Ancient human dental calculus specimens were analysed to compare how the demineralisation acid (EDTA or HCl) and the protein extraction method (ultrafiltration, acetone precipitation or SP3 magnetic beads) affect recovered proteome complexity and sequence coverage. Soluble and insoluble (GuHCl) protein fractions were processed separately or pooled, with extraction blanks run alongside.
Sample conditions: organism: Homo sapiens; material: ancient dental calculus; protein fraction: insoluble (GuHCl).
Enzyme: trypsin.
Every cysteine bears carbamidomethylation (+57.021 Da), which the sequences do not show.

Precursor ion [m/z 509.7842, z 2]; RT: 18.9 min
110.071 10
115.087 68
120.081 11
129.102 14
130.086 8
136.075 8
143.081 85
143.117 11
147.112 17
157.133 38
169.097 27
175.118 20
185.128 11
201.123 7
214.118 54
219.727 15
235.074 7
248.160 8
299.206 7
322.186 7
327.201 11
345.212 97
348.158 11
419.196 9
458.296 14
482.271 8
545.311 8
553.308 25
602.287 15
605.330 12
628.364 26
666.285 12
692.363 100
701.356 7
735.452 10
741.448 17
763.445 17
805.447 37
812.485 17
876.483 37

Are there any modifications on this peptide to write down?
Yes - oxidation on M6.

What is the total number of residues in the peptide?
10 amino acid residues.

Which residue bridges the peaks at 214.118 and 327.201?
Delta = 113.083; match: leucine or isoleucine (L/I) (residue mass 113.084).

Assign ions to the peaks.
y6 = 692.363, y3 = 345.212, b2 = 143.081, a2 = 115.087, b3 = 214.118, internal-AL-CO = 157.133, y8 = 876.483, y7 = 805.447, y6-CH4SO = 628.364, y7-CH4SO = 741.448, y1 = 147.112, y8-CH4SO = 812.485, y1-H2O = 129.102, y4 = 458.296, y5 = 605.330, internal-AL = 185.128, b4 = 327.201, internal-LSM[Oxidation] = 348.158, internal-ALSM[Oxidation] = 419.196, y1-NH3 = 130.086, y2 = 248.160, internal-SM[Oxidation] = 235.074, a4 = 299.206, internal-LS = 201.123

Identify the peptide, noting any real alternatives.
AAALSM[Oxidation]IPTK
Confidence: 0.99